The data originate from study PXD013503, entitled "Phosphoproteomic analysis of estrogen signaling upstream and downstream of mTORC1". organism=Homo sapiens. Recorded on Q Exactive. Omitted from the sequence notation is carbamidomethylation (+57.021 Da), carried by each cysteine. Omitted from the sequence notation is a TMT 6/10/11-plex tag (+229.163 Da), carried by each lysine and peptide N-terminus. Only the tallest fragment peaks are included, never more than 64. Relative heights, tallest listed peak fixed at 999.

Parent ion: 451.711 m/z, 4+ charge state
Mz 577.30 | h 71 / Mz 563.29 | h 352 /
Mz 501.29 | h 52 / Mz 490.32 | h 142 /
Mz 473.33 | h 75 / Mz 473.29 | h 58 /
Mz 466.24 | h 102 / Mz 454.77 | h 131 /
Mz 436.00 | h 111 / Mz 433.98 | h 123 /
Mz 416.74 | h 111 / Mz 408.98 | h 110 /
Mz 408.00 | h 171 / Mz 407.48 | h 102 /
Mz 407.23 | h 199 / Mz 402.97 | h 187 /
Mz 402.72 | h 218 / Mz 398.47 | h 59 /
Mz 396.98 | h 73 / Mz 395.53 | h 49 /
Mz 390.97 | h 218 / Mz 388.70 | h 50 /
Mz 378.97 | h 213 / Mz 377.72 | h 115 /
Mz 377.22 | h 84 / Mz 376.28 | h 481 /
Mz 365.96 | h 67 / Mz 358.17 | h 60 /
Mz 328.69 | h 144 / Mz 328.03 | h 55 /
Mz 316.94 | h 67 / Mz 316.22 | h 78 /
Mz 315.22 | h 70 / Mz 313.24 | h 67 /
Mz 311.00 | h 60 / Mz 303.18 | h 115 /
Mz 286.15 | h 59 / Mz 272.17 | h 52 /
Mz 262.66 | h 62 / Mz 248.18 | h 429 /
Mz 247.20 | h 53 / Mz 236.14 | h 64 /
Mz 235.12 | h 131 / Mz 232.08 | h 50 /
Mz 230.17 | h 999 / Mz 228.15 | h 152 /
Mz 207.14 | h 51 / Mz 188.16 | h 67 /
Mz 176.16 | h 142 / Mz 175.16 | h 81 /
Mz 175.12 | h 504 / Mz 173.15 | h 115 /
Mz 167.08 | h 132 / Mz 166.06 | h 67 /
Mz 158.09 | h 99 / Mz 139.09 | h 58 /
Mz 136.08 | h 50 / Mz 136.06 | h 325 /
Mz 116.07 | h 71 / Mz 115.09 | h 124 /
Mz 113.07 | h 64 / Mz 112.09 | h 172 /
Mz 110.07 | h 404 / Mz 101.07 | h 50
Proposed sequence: S[+79.9663]RS[+79.9663]HDRLPYQR, 0.99
Chemical formula: C67[13C]4H117N24[15N]O26P2
Calculated monoisotopic mass: 1802.8181 Da
Bonds covered: 5 of 10
Labelled peaks: y1 (175.12); y2 (303.18); y3 (466.24); y4 (563.29); y6++ (416.74); y1-NH3 (158.09); y2-NH3 (286.15); y9-H3PO4++ (577.30); b2-H3PO4++ (228.15); imm. Q (101.07); imm. H (110.07); imm. R-NH3 (112.09); imm. Y (136.08); whole tag (230.17)